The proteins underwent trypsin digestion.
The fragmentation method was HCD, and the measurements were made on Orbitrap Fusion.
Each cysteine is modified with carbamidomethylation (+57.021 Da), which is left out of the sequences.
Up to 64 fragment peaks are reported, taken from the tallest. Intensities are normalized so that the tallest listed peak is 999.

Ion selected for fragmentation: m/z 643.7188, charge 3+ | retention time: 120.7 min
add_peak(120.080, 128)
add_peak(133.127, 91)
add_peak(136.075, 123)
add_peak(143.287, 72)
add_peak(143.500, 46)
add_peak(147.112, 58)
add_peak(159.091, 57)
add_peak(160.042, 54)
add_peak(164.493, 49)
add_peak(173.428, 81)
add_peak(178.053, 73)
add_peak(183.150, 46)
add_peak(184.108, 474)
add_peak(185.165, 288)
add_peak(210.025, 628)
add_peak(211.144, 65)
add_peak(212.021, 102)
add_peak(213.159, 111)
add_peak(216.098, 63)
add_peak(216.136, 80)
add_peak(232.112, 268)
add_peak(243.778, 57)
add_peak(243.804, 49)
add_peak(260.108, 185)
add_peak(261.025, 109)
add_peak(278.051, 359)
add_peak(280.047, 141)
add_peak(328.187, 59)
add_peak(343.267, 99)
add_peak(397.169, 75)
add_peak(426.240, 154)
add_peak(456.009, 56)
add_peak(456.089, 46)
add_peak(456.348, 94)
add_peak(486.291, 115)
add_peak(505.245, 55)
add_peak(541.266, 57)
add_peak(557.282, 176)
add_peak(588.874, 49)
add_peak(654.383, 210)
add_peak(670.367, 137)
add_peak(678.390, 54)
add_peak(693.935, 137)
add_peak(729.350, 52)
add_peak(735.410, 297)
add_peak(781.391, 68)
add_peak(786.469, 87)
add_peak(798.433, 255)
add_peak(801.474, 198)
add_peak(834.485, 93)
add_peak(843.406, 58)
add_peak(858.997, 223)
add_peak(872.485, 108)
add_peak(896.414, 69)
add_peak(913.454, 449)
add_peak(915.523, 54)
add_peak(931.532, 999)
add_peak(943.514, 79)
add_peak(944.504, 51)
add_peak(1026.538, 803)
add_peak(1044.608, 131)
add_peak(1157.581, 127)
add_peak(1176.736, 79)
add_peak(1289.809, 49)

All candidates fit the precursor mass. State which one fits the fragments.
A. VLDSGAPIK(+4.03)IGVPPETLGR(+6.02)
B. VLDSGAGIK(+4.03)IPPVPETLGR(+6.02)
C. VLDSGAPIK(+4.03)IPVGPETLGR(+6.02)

(C)

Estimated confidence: high
Ion assignments: 185.165 a2; 213.159 b2; 216.098 internal SGA; 328.187 b3; 343.267 internal PIK(+4.03); 456.348 internal PIK(+4.03)I; 588.874 y11++; 678.390 y6; 693.935 y13++; 735.410 y7; 801.474 y16++; 834.485 y8; 858.997 y17++; 915.523 y18++; 931.532 y9; 1044.608 y10; 1176.736 y11; 1289.809 y12